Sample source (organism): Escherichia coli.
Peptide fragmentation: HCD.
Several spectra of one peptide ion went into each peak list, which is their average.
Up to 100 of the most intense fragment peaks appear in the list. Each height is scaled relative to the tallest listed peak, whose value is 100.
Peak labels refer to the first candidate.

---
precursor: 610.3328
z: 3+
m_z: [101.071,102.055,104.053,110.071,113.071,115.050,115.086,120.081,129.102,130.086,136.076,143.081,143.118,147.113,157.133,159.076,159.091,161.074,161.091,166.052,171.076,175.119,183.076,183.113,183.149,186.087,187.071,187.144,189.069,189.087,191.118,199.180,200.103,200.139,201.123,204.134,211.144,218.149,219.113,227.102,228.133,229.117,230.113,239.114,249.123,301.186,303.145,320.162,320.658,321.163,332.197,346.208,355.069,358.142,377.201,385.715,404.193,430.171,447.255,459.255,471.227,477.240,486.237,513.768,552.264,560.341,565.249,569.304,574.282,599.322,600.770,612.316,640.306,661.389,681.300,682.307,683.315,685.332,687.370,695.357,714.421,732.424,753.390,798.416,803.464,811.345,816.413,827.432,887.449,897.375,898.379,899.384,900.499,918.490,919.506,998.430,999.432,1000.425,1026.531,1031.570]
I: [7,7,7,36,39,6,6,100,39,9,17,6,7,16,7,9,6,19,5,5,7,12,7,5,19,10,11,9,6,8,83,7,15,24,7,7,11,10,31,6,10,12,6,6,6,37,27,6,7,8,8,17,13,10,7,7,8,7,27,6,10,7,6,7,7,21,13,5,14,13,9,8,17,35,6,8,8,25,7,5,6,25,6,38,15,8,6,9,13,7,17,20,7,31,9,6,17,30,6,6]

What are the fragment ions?
imm(Q) at 101.071, imm(E) at 102.055, imm(M) at 104.053, y(1)-18 at 129.102, y(1)-17 at 130.086, y(1) at 147.113, b(2)-17 at 183.076, b(2) at 200.103, y(2)-18 at 200.139, y(2)-17 at 201.123, y(2) at 218.149, internal TGA at 230.113, y(4) at 346.208, internal PEM at 358.142, y(5) at 447.255, internal PEMI at 471.227, internal KPEM at 486.237, b(9)(2+) at 513.768, y(6) at 560.341, y(7) at 661.389, b(6) at 685.332, y(8)-18 at 714.421, y(8) at 732.424, b(7) at 798.416, y(9) at 803.464, y(10) at 918.490, y(10) isotope at 919.506, b(9) at 1026.531, y(11) at 1031.570

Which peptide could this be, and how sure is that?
{"AQKPEMIIDAATLTGAAK": 0.99}

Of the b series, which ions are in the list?
b2, b6, b7 and b9.